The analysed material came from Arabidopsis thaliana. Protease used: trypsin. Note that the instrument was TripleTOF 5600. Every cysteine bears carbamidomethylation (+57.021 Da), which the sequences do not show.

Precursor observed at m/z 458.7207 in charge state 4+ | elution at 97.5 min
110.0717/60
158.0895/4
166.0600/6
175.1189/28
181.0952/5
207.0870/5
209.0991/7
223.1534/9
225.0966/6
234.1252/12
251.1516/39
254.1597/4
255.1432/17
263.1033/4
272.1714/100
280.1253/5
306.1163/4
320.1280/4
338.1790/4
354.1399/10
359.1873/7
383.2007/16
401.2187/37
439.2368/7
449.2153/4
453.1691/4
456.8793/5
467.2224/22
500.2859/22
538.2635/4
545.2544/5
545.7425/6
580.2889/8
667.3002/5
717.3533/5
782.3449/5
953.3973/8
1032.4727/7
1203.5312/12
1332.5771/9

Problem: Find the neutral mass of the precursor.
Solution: 1830.854 Da, found by subtracting 1.00728 from the m/z and multiplying the difference by 4.

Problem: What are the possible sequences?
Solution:
#1 LHSELHAEDGNEVEPR | very high, 99%

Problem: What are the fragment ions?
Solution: 110.0717 (imm. H), 158.0895 (y1-NH3), 175.1189 (y1), 207.0870 (internal HS-H2O), 209.0991 (internal HA), 223.1534 (a2), 225.0966 (internal HS), 234.1252 (b4 2+), 251.1516 (b2), 254.1597 (y2-H2O), 255.1432 (y2-NH3), 272.1714 (y2), 338.1790 (b3), 354.1399 (internal HSE), 359.1873 (b6 2+), 383.2007 (y3-H2O), 401.2187 (y3), 449.2153 (b4-H2O), 453.1691 (internal HAED), 467.2224 (b4), 500.2859 (y4), 545.2544 (b10 2+), 580.2889 (b5), 717.3533 (b6), 782.3449 (y14-H2O 2+), 1032.4727 (b9), 1203.5312 (b11), 1332.5771 (b12)

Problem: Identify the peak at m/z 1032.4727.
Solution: The signal at m/z 1032.4727 corresponds to b9, namely the first 9 residues (LHSELHAED), charge 1+.

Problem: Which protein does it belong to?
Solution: Protein BTR1 (BTR1, Q9LZ82), residues 105 to 120 (shared; other genes: 2).

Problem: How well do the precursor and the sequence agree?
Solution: m/z (calc) = 458.7197; error = +2.2 ppm.

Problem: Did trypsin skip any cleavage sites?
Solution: No.